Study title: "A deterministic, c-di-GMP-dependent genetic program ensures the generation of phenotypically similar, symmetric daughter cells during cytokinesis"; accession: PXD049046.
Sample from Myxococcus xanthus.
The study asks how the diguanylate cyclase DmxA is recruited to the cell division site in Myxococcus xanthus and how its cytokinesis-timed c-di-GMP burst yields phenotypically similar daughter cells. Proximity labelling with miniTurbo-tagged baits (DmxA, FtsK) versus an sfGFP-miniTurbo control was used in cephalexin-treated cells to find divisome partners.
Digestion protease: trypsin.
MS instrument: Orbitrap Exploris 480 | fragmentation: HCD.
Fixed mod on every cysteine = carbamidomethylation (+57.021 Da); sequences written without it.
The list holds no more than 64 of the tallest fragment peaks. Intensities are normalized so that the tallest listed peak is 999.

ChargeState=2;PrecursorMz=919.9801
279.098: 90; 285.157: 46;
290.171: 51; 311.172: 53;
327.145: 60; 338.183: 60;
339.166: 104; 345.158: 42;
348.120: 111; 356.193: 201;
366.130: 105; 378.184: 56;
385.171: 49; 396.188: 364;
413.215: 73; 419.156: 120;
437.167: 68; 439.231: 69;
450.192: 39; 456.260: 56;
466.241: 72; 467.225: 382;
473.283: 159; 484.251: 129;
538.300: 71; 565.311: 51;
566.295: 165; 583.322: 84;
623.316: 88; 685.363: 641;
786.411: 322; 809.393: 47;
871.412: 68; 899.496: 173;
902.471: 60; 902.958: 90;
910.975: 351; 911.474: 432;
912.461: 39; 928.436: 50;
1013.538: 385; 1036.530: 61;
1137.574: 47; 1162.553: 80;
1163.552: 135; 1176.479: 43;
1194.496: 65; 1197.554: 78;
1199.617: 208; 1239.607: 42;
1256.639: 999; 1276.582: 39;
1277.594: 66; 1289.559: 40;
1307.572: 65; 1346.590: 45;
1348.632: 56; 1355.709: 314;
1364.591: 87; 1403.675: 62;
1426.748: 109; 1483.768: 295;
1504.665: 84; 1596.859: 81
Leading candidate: QNLGAVGWNLTPDQVAR
Confidence: 99%
Next best: none found
Modified residues: none; Calculated mass: 1837.9435 Da; Share of listed intensity explained: 75%; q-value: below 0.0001; Protein match: Oxidoreductase, aldo/keto reductase family (MXAN_7043, Q1CWR7); Residues the ladder does not order: Q1-N2, P12-D13, Q14-R17
Fragment matches:
1256.64,y11
685.36,y6
911.47,precursor-NH3(2+)
1013.54,y9
467.23,b5-NH3
396.19,b4-NH3
910.98,precursor-H2O(2+)
786.41,y7
1355.71,y12
1483.77,y14
1199.62,y10
356.19,b3
899.50,y8
566.30,b6-NH3
473.28,y4
484.25,b5
1426.75,y13
339.17,b3-NH3
623.32,b7-NH3
583.32,b6
1596.86,y15
413.22,b4
466.24,b5-H2O
1036.53,b10-NH3
338.18,b3-H2O
456.26,y4-NH3
565.31,b6-H2O
809.39,b8-NH3
1137.57,b11-NH3
285.16,internal NLG
1239.61,y11-NH3